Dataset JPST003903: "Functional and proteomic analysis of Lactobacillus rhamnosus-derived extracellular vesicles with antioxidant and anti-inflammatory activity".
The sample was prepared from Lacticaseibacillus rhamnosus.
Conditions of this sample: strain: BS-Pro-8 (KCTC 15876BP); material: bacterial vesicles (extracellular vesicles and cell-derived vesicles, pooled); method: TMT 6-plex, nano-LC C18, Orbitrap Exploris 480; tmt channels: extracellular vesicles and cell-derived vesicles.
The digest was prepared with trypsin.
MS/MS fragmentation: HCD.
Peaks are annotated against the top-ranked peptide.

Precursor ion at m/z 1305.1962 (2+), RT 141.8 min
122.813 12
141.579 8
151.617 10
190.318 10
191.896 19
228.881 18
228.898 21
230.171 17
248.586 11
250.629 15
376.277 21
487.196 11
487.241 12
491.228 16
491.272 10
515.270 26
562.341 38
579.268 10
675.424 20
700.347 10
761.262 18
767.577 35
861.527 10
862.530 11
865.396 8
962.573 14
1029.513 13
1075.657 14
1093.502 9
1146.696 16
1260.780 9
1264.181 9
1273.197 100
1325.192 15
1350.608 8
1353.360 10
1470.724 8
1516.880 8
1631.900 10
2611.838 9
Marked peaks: 376.277: y_1; 562.341: y_3; 675.424: y_4; 861.527: y_6; 962.573: y_7; 1075.657: y_8; 1146.696: y_9; 1516.880: y_13; 1631.900: y_14; 579.268: b_3; 865.396: b_6; 1093.502: b_8; 1350.608: b_11; 515.270: b_3-CH4SO; 700.347: b_5-CH4SO; 1029.513: b_8-CH4SO; 1470.724: b_13-CH4SO; 1273.197: prec-CH4SO(2+); 230.171: cleaved tag
Candidates, best first:
#1 (tmt)-M(ox)SDGQTIDEGAIALTSVIGEK(tmt) (prob. 99%)
Molecular formula: C105[13C]8H191N25[15N]2O40S | Monoisotopic mass: 2608.3671 Da | Mass error: +4.1 ppm | Matched intensity: 55% | Backbone bonds with an ion: 12 of 20 | From protein: Elongation factor Ts (tsf, A0A2A5L7B6) | Organism: Lacticaseibacillus rhamnosus | Observed mass: 2608.378 Da